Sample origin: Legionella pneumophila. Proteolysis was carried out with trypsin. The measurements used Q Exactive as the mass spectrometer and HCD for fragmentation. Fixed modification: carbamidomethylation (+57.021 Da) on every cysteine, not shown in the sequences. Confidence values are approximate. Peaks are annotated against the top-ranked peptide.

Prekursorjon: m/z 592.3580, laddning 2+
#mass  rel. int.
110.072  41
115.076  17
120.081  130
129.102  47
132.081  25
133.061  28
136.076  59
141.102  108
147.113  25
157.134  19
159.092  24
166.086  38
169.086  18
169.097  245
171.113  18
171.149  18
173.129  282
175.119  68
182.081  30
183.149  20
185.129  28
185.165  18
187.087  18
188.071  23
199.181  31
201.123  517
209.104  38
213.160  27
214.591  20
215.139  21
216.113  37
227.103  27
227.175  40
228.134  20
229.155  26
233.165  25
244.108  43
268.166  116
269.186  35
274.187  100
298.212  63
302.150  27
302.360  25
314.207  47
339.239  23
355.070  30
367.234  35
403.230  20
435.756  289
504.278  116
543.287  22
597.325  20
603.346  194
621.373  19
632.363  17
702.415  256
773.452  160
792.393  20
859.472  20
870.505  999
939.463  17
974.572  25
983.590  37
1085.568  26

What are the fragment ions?
y1+ +R = 175.119; y2+ +V = 274.187; y3+ +E = 403.230; y4+ +T = 504.278; y5+ +V = 603.346; y6+ +V = 702.415; y7+ +A = 773.452; y8+ +P = 870.505; y8++ = 435.756; y9+ +I = 983.590; b2+ +SL = 201.123; b3+ +I = 314.207; a2+ = 173.129; internal-PA-CO = 141.102; internal-PA = 169.097; internal-AV = 171.113; internal-LI-CO = 199.181; internal-LI = 227.175; internal-PAV = 268.166; internal-PAVV = 367.234; internal-PAVVTE = 597.325

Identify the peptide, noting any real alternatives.
* SLIPAVVTEVR - 99%